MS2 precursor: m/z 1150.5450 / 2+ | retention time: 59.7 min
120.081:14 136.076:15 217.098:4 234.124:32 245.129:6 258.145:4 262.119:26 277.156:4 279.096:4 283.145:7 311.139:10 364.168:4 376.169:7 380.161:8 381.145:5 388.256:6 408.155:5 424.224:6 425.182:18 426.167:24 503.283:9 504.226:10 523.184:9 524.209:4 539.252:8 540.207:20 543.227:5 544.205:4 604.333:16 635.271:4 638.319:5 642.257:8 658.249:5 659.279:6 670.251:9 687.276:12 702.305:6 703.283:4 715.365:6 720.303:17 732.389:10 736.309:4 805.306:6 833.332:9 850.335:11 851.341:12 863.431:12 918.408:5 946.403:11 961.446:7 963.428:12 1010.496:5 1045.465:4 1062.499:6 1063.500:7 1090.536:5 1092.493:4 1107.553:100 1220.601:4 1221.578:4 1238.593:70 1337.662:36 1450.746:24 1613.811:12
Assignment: NFYDFYLVMPFMQTDLQK, probability 0.99
Calculated mass: 2299.0693 Da; Mass error: +2.7 ppm; Matched intensity: 85%; Source protein: Mitogen-activated protein kinase 13 (MAPK13, O15264); Species: Homo sapiens; Observed mass: 2299.075 Da
Explained peaks:
120.081 14 immonium F
136.076 15 immonium Y
217.098 4 unknown
234.124 32 a2
245.129 6 int. PF
258.145 4 y2-NH3
262.119 26 b2
277.156 4 int. YL
279.096 4 int. YD
283.145 7 int. FY-CO
311.139 10 int. FY
364.168 4 unknown
376.169 7 int. MPF
380.161 8 unknown
381.145 5 unknown
388.256 6 y3
408.155 5 b3-NH3
424.224 6 int. FYL
425.182 18 b3
426.167 24 int. FYD
503.283 9 y4
504.226 10 int. PFMQ
523.184 9 b4-NH3
524.209 4 unknown
539.252 8 int. DFYL
540.207 20 b4
543.227 5 unknown
544.205 4 unknown
604.333 16 y5
635.271 4 unknown
638.319 5 unknown
642.257 8 unknown
658.249 5 unknown
659.279 6 unknown
670.251 9 b5-NH3
687.276 12 b5
702.305 6 unknown
703.283 4 unknown
715.365 6 y6-NH3
720.303 17 int. PFMQTD
732.389 10 y6
736.309 4 unknown
805.306 6 unknown
833.332 9 unknown
850.335 11 b6
851.341 12 b6 13C
863.431 12 y7
918.408 5 unknown
946.403 11 b7-NH3
961.446 7 unknown
963.428 12 b7
1010.496 5 y8
1045.465 4 b8-NH3
1062.499 6 b8
1063.500 7 b8 13C
1090.536 5 y9-NH3
1092.493 4 unknown
1107.553 100 y9
1220.601 4 unknown
1221.578 4 unknown
1238.593 70 y10
1337.662 36 y11
1450.746 24 y12
1613.811 12 y13

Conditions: The sample was sourced from Homo sapiens. enzyme=trypsin. MS2 fragmentation method: HCD.